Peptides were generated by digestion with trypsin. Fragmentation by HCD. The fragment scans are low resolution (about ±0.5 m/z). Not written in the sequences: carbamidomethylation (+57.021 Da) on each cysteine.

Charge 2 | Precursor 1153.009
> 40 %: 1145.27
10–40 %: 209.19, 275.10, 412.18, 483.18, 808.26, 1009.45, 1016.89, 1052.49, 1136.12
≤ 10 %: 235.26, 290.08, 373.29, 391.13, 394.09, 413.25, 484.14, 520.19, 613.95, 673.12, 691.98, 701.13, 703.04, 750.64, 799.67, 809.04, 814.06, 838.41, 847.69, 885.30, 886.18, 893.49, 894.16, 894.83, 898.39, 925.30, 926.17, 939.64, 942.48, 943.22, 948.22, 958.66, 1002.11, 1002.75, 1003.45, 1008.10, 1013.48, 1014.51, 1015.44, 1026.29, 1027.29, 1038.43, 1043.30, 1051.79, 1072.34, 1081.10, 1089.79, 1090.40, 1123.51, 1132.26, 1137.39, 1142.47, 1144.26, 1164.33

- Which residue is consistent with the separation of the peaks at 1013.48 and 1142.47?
  gap=128.99; residue=glutamate (E); residue mass=129.04

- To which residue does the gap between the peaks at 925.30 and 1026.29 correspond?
  With a residue mass of 101.05, threonine (T) matches the gap of 100.99.

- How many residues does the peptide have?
  A total of 22 residues.

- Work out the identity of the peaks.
  275.10 → y(3) +AGK
412.18 → y(4) +H
483.18 → y(5) +A
942.48 → y(10)
1013.48 → y(11) +A
1142.47 → y(12) +E
808.26 → y(16)^2
290.08 → b(2) +CE
391.13 → b(3) +T
520.19 → b(4) +E
925.30 → b(8)
1026.29 → b(9) +T
673.12 → b(6)-H2O
1009.45 → b(9)-NH3
1145.27 → b(10)-H2O
413.25 → y(4)+i
1014.51 → y(11)+i

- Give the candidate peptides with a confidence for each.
  #1 CETEGNPHTHEAGALSMAHAGK (prob. 99%)

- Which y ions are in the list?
  y3, y4, y5, y10, y11, y12 and y16.

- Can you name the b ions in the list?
  b2, b3, b4, b8 and b9.